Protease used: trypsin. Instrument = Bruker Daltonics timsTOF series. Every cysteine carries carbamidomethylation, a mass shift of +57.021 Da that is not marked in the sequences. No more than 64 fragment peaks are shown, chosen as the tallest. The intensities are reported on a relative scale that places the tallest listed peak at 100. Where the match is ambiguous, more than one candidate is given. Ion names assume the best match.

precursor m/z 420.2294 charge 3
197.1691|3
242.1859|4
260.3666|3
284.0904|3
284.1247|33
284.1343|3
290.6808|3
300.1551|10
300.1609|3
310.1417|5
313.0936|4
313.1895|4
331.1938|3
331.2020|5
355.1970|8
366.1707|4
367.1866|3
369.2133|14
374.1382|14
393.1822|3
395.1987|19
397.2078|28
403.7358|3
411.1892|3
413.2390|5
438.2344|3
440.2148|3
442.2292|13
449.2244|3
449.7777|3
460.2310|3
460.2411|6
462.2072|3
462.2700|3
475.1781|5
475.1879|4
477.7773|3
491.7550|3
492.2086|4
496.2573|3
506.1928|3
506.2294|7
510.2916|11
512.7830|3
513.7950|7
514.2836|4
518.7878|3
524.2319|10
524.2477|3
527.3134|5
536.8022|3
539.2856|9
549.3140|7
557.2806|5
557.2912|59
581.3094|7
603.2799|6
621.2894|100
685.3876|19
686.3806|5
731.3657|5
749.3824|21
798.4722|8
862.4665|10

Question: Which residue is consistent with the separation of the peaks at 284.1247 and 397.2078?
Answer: With a residue mass of 113.0841, leucine or isoleucine (L/I) matches the gap of 113.0831.

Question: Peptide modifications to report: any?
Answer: Yes. On the peptide: oxidation on M9.

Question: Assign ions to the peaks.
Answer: 395.20: y3 +M(+15.99)TK; 524.23: y4 +E; 621.29: y5 +P; 749.38: y6 +K; 862.47: y7 +L; 581.31: y10++ +ADL; 284.12: b3 +PAD; 397.21: b4 +L; 510.29: b5 +L; 331.19: y3-CH4SO; 460.24: y4-CH4SO; 506.23: y4-H2O; 557.29: y5-CH4SO; 603.28: y5-H2O; 685.39: y6-CH4SO; 731.37: y6-H2O; 798.47: y7-CH4SO; 549.31: y10-CH4SO++; 369.21: a4; 242.19: int(LK); 300.16: int(ADL); 355.20: int(KPE); 374.14: int(PEM(+15.99)); 413.24: int(ADLL); 475.19: int(PEM(+15.99)T)

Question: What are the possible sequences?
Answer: PADLLKPEM(+15.99)TK - secure